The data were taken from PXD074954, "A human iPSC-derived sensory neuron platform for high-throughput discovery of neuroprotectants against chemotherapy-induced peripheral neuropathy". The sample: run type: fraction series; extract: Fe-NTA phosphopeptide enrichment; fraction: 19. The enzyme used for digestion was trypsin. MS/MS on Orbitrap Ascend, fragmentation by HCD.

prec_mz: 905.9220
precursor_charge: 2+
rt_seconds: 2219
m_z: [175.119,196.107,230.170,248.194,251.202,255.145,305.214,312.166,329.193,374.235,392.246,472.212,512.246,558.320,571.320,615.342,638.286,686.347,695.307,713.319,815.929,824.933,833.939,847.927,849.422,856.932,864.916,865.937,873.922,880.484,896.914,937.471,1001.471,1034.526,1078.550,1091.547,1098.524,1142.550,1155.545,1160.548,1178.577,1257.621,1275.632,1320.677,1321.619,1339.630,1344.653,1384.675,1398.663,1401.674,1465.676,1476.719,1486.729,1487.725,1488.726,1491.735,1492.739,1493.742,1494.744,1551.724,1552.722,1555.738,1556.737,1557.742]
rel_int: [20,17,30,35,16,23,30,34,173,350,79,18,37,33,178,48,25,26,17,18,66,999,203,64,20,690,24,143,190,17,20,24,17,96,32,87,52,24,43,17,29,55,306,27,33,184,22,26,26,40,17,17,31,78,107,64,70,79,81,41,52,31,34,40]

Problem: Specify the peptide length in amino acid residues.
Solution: Residue count: 14.

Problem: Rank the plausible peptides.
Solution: (+304.21)-S(+79.97)PSGPPAM(+15.99)DLEGPR
Chance of being right: 99%

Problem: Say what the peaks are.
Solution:
y1+: 175.119
y2-NH3+: 255.145
whole tag: 305.214
y3-NH3+: 312.166
y3+: 329.193
b1+: 472.212
b3-H3PO4+: 558.320
y5+: 571.320
b4-H3PO4+: 615.342
b3-H2O+: 638.286
y6+: 686.347
b4-H2O+: 695.307
b4+: 713.319
precursor-H3PO4++: 856.932
precursor-CH4SO++: 873.922
b7-H3PO4+: 880.484
precursor-H2O++: 896.914
y9-CH4SO+: 937.471
y9+: 1001.471
y10-CH4SO+: 1034.526
y11-CH4SO+: 1091.547
y10+: 1098.524
b9-H3PO4+: 1142.550
y11+: 1155.545
y12-CH4SO+: 1178.577
y13-CH4SO+: 1275.632
y13-H2O+: 1321.619
y13+: 1339.630
b11-H3PO4+: 1384.675

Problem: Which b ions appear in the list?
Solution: b1 and b4.

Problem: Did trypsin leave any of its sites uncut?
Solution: Missed sites: 0.

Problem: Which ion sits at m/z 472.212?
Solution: For m/z 472.212, the assignment is b1+: the first residue (S), charge 1+.